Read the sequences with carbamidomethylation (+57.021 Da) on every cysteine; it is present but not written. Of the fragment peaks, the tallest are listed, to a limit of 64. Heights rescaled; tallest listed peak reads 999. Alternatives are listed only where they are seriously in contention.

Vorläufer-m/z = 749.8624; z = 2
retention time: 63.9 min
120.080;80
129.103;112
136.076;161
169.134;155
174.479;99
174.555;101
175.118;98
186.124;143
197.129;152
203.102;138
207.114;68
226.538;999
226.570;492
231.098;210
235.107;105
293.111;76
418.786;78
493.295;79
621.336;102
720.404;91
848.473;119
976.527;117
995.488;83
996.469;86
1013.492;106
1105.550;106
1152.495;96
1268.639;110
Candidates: {"TEYEQQVEAVFR": "99%"}
Elemental formula: C66H99N17O23
Stretches of unproven order: T1-E2, E8-F11
Annotated peaks: 231.098 b_2; 136.076 Imm-Y; 203.102 a_2; 848.473 y_7; 976.527 y_8; 1268.639 y_10; 1105.550 y_9; 621.336 y_5; 175.118 y_1; 720.404 y_6; 120.080 Imm-F

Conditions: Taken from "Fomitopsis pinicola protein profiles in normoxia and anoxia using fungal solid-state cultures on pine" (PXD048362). The sample derives from Fomitopsis pinicola. The peptides come from proteins digested with trypsin. Spectra were acquired on Orbitrap Exploris 480.